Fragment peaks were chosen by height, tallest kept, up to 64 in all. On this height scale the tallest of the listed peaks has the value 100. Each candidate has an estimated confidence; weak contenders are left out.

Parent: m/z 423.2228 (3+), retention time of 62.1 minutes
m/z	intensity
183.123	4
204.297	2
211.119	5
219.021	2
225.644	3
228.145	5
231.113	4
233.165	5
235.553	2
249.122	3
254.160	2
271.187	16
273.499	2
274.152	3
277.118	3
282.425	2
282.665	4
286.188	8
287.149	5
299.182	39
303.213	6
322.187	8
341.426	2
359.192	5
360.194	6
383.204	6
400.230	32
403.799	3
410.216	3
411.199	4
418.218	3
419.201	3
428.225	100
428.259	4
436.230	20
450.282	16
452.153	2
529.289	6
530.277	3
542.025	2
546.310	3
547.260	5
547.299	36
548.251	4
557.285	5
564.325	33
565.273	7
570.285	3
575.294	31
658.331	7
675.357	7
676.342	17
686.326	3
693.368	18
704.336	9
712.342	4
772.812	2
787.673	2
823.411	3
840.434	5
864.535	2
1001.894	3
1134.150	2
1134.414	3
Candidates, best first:
* RAAEFENFRK | high
Elemental formula: C56H86N18O16
Theoretical neutral mass: 1266.6469 Da
Matched intensity: 75%
Bond coverage: 7 of 9
Protein match: Protein GrpE (grpE, Q8KCD7)
Matched peaks:
b(2)-NH3 211.12
y(3)(2+) 225.64
b(2) 228.15
EF-CO internal 249.12
a(3) 271.19
y(4)-NH3(2+) 274.15
EF internal 277.12
y(4)(2+) 282.67
y(2)-NH3 286.19
b(3) 299.18
y(2) 303.21
a(4) 400.23
b(4)-H2O 410.22
b(4)-NH3 411.20
NFR internal 418.22
b(4) 428.23
y(3) 450.28
y(4)-H2O 546.31
ENFR internal 547.26
y(4)-NH3 547.30
b(5)-H2O 557.29
y(4) 564.33
b(5) 575.29
y(5)-H2O 675.36
y(5)-NH3 676.34
b(6)-H2O 686.33
y(5) 693.37
b(6) 704.34
y(6)-NH3 823.41
y(6) 840.43

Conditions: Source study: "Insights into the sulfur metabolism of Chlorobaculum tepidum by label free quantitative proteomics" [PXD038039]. Organism(s): Chlorobaculum tepidum TLS. Conditions of this sample: material: whole cell lysate; time: 20 hours post incubation. Proteolysis was carried out with trypsin. Tandem mass spectra were obtained by HCD.